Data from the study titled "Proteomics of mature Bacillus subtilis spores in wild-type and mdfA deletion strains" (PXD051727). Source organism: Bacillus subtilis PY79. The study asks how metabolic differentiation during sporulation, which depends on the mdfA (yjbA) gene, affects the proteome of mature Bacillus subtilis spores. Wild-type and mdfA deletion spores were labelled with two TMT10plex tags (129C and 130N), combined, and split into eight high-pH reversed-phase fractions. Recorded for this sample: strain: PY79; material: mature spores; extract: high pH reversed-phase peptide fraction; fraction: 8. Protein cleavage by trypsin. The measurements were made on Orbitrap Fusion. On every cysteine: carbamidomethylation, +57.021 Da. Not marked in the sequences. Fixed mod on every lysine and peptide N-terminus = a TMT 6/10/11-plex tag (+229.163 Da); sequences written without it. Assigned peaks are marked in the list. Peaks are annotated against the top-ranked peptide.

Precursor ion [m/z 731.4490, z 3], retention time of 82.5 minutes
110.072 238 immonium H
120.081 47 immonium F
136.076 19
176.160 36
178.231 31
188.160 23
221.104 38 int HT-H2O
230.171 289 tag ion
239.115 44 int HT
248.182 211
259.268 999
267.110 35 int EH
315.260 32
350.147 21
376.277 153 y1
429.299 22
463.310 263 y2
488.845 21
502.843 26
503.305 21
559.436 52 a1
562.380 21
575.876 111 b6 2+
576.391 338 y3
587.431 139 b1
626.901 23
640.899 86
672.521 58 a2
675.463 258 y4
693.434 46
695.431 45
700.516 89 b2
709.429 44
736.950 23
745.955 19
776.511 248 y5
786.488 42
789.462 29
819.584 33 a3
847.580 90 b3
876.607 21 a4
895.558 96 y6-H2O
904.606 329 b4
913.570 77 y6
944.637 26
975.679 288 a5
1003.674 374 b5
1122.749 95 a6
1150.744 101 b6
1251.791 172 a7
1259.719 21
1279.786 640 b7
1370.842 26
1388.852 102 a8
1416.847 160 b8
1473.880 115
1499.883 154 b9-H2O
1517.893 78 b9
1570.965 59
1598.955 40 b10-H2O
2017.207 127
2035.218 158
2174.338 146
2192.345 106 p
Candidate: KIFGVFEHTVLSK
Estimated probability: 0.99
Calculated mass: 2191.3337 Da
Cleavages seen: 12 of 12
From protein: Homoserine O-acetyltransferase (metAA, P54167)
Protein positions: 163-175
Organism: Bacillus subtilis